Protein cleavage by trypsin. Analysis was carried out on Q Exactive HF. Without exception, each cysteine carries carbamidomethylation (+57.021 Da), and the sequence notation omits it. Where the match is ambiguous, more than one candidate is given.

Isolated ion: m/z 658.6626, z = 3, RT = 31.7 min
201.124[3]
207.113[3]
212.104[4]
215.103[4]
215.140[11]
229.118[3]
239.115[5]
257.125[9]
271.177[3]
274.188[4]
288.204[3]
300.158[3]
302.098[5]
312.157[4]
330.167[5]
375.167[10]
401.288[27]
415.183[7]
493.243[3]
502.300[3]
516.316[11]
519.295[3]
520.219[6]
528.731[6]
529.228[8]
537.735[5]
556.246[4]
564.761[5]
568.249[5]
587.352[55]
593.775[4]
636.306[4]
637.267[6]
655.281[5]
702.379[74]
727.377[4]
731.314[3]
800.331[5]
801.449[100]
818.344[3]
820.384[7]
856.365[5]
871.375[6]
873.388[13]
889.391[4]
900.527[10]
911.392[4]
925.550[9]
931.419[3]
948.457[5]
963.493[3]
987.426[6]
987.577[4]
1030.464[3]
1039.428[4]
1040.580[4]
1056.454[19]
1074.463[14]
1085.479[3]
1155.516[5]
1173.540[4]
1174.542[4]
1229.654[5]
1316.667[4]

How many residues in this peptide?
It contains 19 residues.

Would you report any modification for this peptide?
No reportable modification.

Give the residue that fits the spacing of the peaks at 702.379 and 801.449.
Peak-to-peak difference 99.070; matches valine (V), residue mass 99.068.

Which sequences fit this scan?
ANAYTHSGANSVVDADLLR
ID confidence: very high

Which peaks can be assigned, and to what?
m/z 201.124: int(DL-CO)
m/z 215.103: int(VD)
m/z 229.118: int(DL)
m/z 239.115: b3-H2O
m/z 257.125: b3
m/z 271.177: y2-NH3
m/z 288.204: y2
m/z 300.158: int(ADL)
m/z 302.098: int(DAD)
m/z 401.288: y3
m/z 415.183: int(DADL)
m/z 516.316: y4
m/z 528.731: b11-H2O^2
m/z 529.228: b11-H2O^2 M+1
m/z 537.735: b11^2
m/z 587.352: y5
m/z 702.379: y6
m/z 727.377: y14^2
m/z 801.449: y7
m/z 856.365: b9-NH3
m/z 873.388: b9
m/z 987.426: b10
m/z 1056.454: b11-H2O
m/z 1074.463: b11
m/z 1155.516: b12-H2O
m/z 1173.540: b12
m/z 1174.542: b12 M+1
m/z 1229.654: y12

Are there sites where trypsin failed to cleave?
There are none.

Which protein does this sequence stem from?
Uncharacterized protein DDB_G0283357-like (LOC113509570, A0A6J1W7G9), residues 393 to 411.